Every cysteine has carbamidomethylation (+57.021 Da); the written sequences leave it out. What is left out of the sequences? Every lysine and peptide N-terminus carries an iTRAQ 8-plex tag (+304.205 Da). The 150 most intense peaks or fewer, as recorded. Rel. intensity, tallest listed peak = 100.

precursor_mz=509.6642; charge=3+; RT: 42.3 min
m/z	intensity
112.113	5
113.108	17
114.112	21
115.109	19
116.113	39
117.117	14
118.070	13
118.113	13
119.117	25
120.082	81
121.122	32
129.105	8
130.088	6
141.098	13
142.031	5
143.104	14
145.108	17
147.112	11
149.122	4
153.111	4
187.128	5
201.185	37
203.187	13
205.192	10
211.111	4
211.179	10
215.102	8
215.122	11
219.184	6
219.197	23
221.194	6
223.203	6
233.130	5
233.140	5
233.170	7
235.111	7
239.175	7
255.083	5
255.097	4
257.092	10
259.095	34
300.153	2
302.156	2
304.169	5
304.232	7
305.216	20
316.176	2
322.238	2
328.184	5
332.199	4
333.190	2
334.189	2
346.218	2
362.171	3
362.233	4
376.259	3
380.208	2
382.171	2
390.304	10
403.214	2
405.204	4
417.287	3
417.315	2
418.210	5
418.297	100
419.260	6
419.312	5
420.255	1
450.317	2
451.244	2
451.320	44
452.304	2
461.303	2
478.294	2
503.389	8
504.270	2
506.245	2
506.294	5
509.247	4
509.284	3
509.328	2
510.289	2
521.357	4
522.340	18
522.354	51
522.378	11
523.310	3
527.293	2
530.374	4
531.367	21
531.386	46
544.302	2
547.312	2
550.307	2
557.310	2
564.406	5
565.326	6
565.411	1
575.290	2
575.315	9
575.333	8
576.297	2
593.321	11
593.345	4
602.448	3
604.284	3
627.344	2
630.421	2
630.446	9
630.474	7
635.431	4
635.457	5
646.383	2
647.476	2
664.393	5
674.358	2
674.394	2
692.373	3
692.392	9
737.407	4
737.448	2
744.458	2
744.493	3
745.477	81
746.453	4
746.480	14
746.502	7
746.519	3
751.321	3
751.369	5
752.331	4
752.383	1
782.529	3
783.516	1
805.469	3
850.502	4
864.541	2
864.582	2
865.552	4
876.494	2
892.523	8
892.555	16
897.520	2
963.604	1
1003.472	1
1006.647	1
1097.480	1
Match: LIVDFIAK - very high
Error: +0.9 ppm
Protein: GDSL esterase/lipase (Ahy_A06g028942, A0A445CS62)
Protein positions: 92-99
Order not shown by the fragments: none
Fragment assignments:
y1 451.32
y2 522.35
y3 635.43
y5 897.52
b1 418.30
b2 531.39
b3 630.45
b4 745.48
b5 892.56
a1 390.30
a2 503.39
a3 602.45
FIA internal 332.20
VDF internal 362.17
tag ion 305.22
tag reporter 113.11
tag reporter 114.11
tag reporter 115.11
tag reporter 116.11
tag reporter 117.12
tag reporter 118.11
tag reporter 119.12
tag reporter 121.12
b4 iso1 746.48

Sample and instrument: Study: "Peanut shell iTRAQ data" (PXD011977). The sample originates from Arachis hypogaea. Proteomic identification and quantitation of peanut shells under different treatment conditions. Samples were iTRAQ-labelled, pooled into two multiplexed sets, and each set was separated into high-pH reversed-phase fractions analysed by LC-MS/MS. Experimental condition: run type: fraction series; material: shell; extract: high-pH reversed-phase peptide fraction; itraq channels: mixed treatment conditions. The protease used was trypsin. The data come from TripleTOF 5600.